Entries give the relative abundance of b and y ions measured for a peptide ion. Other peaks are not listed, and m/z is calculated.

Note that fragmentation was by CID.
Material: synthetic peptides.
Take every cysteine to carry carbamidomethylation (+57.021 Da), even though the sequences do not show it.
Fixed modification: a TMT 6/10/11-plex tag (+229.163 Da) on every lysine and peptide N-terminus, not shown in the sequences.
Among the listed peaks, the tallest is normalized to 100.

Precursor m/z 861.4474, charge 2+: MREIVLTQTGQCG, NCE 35
361.211 ... 7 [b1]
364.129 ... 7 [y3]
421.150 ... 7 [y4]
486.299 ... 7 [b6++]
517.312 ... 13 [b2]
522.198 ... 27 [y5]
536.823 ... 10 [b7++]
600.852 ... 17 [b8++]
646.354 ... 23 [b3]
650.256 ... 20 [y6]
651.376 ... 17 [b9++]
679.887 ... 33 [b10++]
681.346 ... 10 [y12++]
743.916 ... 57 [b11++]
751.304 ... 33 [y7]
759.438 ... 57 [b4]
823.931 ... 60 [b12++]
963.456 ... 17 [y9]
971.591 ... 100 [b6]
1072.639 ... 53 [b7]
1076.541 ... 20 [y10]
1200.697 ... 47 [b8]
1205.583 ... 20 [y11]
1301.745 ... 23 [b9]
1358.766 ... 17 [b10]
1361.684 ... 7 [y12]
1486.825 ... 20 [b11]

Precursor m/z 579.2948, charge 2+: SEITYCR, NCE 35
175.119 ... 24 [y1]
300.134 ... 6 [y4++]
317.202 ... 22 [b1]
335.150 ... 8 [y2]
356.676 ... 2 [y5++]
421.197 ... 3 [y6++]
446.245 ... 92 [b2]
498.213 ... 18 [y3]
559.329 ... 66 [b3]
599.261 ... 35 [y4]
660.377 ... 99 [b4]
712.345 ... 92 [y5]
823.440 ... 100 [b5]
841.387 ... 36 [y6]
983.471 ... 63 [b6]

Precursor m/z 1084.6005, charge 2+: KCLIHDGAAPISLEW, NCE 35
534.256 ... 1 [y4]
587.428 ... 8 [b1]
641.871 ... 9 [b7++]
654.833 ... 2 [y12++]
677.389 ... 32 [b8++]
711.375 ... 2 [y13++]
712.908 ... 44 [b9++]
744.393 ... 20 [y6]
747.459 ... 4 [b2]
761.434 ... 12 [b10++]
815.430 ... 7 [y7]
817.976 ... 22 [b11++]
860.543 ... 11 [b3]
861.492 ... 10 [b12++]
886.467 ... 2 [y8]
918.034 ... 16 [b13++]
943.488 ... 15 [y9]
973.627 ... 37 [b4]
982.556 ... 100 [b14++]
1110.686 ... 11 [b5]
1195.574 ... 9 [y11]
1225.713 ... 51 [b6]
1282.734 ... 4 [b7]
1308.658 ... 2 [y12]
1353.771 ... 21 [b8]
1424.808 ... 48 [b9]
1581.773 ... 2 [y14]
1634.945 ... 1 [b11]

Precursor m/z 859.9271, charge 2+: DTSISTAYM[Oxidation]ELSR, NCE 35
262.151 ... 5 [y2]
345.197 ... 78 [b1]
375.235 ... 47 [y3]
407.692 ... 1 [y6++]
446.245 ... 25 [b2]
504.278 ... 16 [y4]
533.277 ... 53 [b3]
646.361 ... 100 [b4]
651.313 ... 9 [y5]
687.832 ... 3 [y12++]
733.393 ... 52 [b5]
814.376 ... 34 [y6]
834.441 ... 40 [b6]
885.413 ... 30 [y7]
905.478 ... 69 [b7]
986.461 ... 31 [y8]
1068.541 ... 60 [b8]
1073.493 ... 83 [y9]
1186.577 ... 27 [y10]
1215.576 ... 22 [b9]
1273.609 ... 39 [y11]
1344.619 ... 42 [b10]
1374.657 ... 50 [y12]
1457.703 ... 12 [b11]
1544.735 ... 22 [b12]

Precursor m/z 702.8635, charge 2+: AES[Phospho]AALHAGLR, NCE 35
288.203 ... 4 [y2]
301.207 ... 24 [b1]
333.706 ... 1 [y6++]
345.224 ... 23 [y3]
369.224 ... 6 [y7++]
404.743 ... 2 [y8++]
416.262 ... 28 [y4]
430.250 ... 57 [b2]
488.242 ... 5 [y9++]
495.236 ... 5 [b7++]
530.755 ... 9 [b8++]
552.763 ... 6 [y10++]
553.320 ... 70 [y5]
559.266 ... 11 [b9++]
597.248 ... 5 [b3]
615.808 ... 13 [b10++]
666.405 ... 57 [y6]
668.285 ... 11 [b4]
737.442 ... 34 [y7]
739.323 ... 32 [b5]
808.479 ... 100 [y8]
852.407 ... 40 [b6]
975.477 ... 26 [y9]
989.465 ... 22 [b7]
1060.503 ... 27 [b8]
1104.520 ... 10 [y10]
1117.524 ... 4 [b9]
1230.608 ... 27 [b10]

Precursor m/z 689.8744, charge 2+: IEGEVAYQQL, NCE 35
260.160 ... 17 [y2]
343.254 ... 5 [b1]
388.219 ... 18 [y3]
472.297 ... 5 [b2]
529.318 ... 2 [b3]
551.282 ... 30 [y4]
622.320 ... 22 [y5]
658.361 ... 20 [b4]
721.388 ... 10 [y6]
757.429 ... 45 [b5]
828.466 ... 98 [b6]
907.452 ... 3 [y8]
991.530 ... 100 [b7]
1036.495 ... 3 [y9]
1119.588 ... 70 [b8]

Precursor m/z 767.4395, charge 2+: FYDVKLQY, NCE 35
377.239 ... 9 [b1]
540.302 ... 8 [b2]
556.331 ... 29 [b5++]
612.873 ... 32 [b6++]
655.329 ... 69 [b3]
676.903 ... 100 [b7++]
754.397 ... 3 [b4]
780.482 ... 8 [y4]
879.550 ... 53 [y5]
994.577 ... 10 [y6]
1111.655 ... 2 [b5]
1157.640 ... 13 [y7]
1224.739 ... 2 [b6]

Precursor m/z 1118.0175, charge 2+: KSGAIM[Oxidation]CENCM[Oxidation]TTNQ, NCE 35
587.428 ... 10 [b1]
674.460 ... 4 [b2]
676.359 ... 2 [b8++]
731.482 ... 4 [b3]
770.281 ... 2 [y6]
802.519 ... 12 [b4]
813.396 ... 6 [b10++]
884.324 ... 2 [y7]
886.914 ... 10 [b11++]
915.603 ... 29 [b5]
937.438 ... 18 [b12++]
987.961 ... 14 [b13++]
1013.366 ... 37 [y8]
1044.983 ... 100 [b14++]
1062.638 ... 12 [b6]
1173.397 ... 2 [y9]
1222.669 ... 2 [b7]
1320.432 ... 2 [y10]
1351.711 ... 12 [b8]
1465.754 ... 8 [b9]
1625.785 ... 2 [b10]
1648.607 ... 2 [y14]
1772.820 ... 2 [b11]

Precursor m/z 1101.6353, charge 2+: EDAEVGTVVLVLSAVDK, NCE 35
359.213 ... 10 [b1]
376.276 ... 67 [y1]
474.240 ... 62 [b2]
491.303 ... 24 [y2]
545.277 ... 22 [b3]
590.371 ... 17 [y3]
661.408 ... 25 [y4]
674.319 ... 92 [b4]
748.440 ... 58 [y5]
764.979 ... 2 [y13++]
773.388 ... 65 [b5]
829.500 ... 1 [y14++]
830.409 ... 29 [b6]
861.524 ... 87 [y6]
865.019 ... 2 [y15++]
922.533 ... 4 [y16++]
931.457 ... 40 [b7]
960.593 ... 54 [y7]
1030.525 ... 69 [b8]
1073.677 ... 100 [y8]
1129.594 ... 71 [b9]
1172.745 ... 80 [y9]
1242.678 ... 64 [b10]
1271.814 ... 30 [y10]
1341.746 ... 76 [b11]
1372.861 ... 15 [y11]
1429.883 ... 71 [y12]
1454.830 ... 36 [b12]
1528.951 ... 30 [y13]
1541.862 ... 11 [b13]
1612.900 ... 3 [b14]
1657.994 ... 10 [y14]
1711.968 ... 13 [b15]
1729.031 ... 22 [y15]
1826.995 ... 36 [b16]
1844.058 ... 8 [y16]